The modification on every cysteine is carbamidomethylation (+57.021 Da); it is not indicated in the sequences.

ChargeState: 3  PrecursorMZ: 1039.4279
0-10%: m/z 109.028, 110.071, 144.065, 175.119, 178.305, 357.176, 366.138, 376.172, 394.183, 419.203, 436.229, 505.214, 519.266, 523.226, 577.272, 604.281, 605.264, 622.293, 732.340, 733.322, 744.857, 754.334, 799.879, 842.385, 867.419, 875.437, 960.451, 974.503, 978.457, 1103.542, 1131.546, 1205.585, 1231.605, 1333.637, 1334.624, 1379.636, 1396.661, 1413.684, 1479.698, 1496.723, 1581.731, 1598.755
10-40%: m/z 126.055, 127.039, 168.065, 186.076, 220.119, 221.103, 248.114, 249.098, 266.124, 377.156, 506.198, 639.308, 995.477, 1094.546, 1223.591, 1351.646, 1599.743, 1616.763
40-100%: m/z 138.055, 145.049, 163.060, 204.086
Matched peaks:
mz,ion
110.071,Imm-H
138.055,HexNAc fragment oxonium
144.065,HexNAc fragment oxonium
168.065,HexNAc-2H2O oxonium
175.119,y1
186.076,HexNAc-H2O oxonium
204.086,HexNAc oxonium
248.114,b2-H2O
249.098,b2-NH3
266.124,b2
357.176,int QEV
366.138,HexHexNAc oxonium
376.172,b3-H2O
377.156,b3-NH3
394.183,b3
419.203,y3-NH3
436.229,y3
505.214,b4-H2O
506.198,b4-NH3
523.226,b4
604.281,b5-H2O
605.264,b5-NH3
622.293,b5
732.340,b6-H2O
733.322,b6-NH3
960.451,b8-H2O
978.457,b8
1131.546,y9-NH3
1413.684,Y0
1616.763,Y1
ID: QHQEVQLDFN[+1702.5813]R (confidence 90%)
Mods: an N-glycan of composition HexNAc2Hex8 on N10
Molecular formula: C124H198N22O70
Calculated mass: 3115.2610 Da
Matched intensity: 53%
Protein match: Fibrinogen C-terminal domain-containing protein (O3P69_015306, A0AAW0T5P5)
Residues: 195-205
Species: Scylla paramamosain
Precursor neutral mass: 3115.262 Da
Order not shown by the fragments: Q1-H2, Q6-D8, F9-N10

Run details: The sample was sourced from Scylla paramamosain. The proteins underwent trypsin digestion. Data were collected with HCD fragmentation on Orbitrap Fusion Lumos.